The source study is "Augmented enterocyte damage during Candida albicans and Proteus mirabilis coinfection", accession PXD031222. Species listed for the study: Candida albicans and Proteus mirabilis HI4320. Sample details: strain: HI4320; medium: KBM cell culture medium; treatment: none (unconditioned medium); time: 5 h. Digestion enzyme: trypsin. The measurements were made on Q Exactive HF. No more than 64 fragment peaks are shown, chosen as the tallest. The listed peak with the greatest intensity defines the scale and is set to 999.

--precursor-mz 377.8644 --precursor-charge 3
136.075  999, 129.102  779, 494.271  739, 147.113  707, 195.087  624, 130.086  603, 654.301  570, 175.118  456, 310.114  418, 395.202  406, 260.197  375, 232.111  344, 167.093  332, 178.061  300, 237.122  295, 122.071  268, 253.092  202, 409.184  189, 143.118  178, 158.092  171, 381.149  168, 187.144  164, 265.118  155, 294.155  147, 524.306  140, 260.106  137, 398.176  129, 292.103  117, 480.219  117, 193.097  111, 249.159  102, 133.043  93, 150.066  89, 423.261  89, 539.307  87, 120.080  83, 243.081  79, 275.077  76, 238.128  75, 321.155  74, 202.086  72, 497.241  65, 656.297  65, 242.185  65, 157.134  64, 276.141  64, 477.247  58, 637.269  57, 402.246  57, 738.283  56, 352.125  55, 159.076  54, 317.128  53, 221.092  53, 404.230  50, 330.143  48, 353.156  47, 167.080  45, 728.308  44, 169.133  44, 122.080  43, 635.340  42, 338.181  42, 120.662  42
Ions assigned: 147.113 is y1 +K, 260.197 is y2 +L, 423.261 is y3 +Y, 524.306 is y4 +T, 294.155 is b3 +VGH, 409.184 is b4 +D, 480.219 is b5 +A, 130.086 is y1-17, 242.185 is y2-18, 635.340 is y5-17, 129.102 is a2, 310.114 is internal GHD, 381.149 is internal GHDA, 136.075 is Imm-Y
First choice: VGHDAQTYLK
Chance of being right: 99%
Other candidates: nothing close
Modified residues: none; Molecular formula: C50H78N14O16; Precursor mass error: -0.6 ppm; Matched intensity: 39%; Bonds covered: 7 of 9; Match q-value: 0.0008; Protein's organism: Proteus mirabilis; Residues whose order the peaks leave open: V1-H3